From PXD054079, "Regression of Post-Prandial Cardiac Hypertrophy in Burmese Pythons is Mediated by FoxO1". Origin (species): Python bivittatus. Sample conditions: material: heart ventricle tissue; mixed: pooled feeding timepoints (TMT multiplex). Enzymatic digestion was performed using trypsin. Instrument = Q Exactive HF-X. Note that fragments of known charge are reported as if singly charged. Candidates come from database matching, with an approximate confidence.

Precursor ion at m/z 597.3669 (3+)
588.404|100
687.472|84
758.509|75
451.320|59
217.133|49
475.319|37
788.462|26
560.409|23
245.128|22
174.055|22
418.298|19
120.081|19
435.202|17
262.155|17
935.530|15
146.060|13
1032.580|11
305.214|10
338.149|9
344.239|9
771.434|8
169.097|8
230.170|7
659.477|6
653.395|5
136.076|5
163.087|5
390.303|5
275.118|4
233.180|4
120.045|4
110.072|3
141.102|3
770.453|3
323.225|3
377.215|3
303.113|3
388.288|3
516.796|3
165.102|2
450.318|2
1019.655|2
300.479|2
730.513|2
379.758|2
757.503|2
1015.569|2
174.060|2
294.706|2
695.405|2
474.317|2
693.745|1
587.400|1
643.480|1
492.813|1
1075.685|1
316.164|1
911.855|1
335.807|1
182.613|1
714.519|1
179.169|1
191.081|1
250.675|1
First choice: [TMTpro]-LGIVAPFW[Trp->Kynurenin]FK[TMTpro] [0.90]
Elemental formula: C77[13C]14H138N14[15N]4O18
Theoretical neutral mass: 1789.0788 Da
Precursor error: +0.1 ppm
Backbone bonds with an ion: 8 of 9
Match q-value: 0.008
Source protein: Enoyl-CoA delta isomerase 1, mitochondrial (ECI1, A0A9F2R561)
Observed mass: 1789.079 Da
Marked peaks: y1 +K[TMTpro] (451.320), y3 +W[Trp->Kynurenin]F (788.462), y4 +F (935.530), y5 +P (1032.580), y5^2 (516.796), b1 +[TMTpro]-L (418.298), b2 +G (475.319), b3 +I (588.404), b4 +V (687.472), b5 +A (758.509), y3-H2O (770.453), y3-NH3 (771.434), a1 (390.303), a3 (560.409), a4 (659.477), a5 (730.513), internal AP-CO (141.102), internal AP (169.097), internal PF-CO (217.133), internal PF (245.128), internal APF (316.164), internal FW[Trp->Kynurenin] (338.149), internal PFW[Trp->Kynurenin] (435.202), imm F (120.081), intact tag (305.214)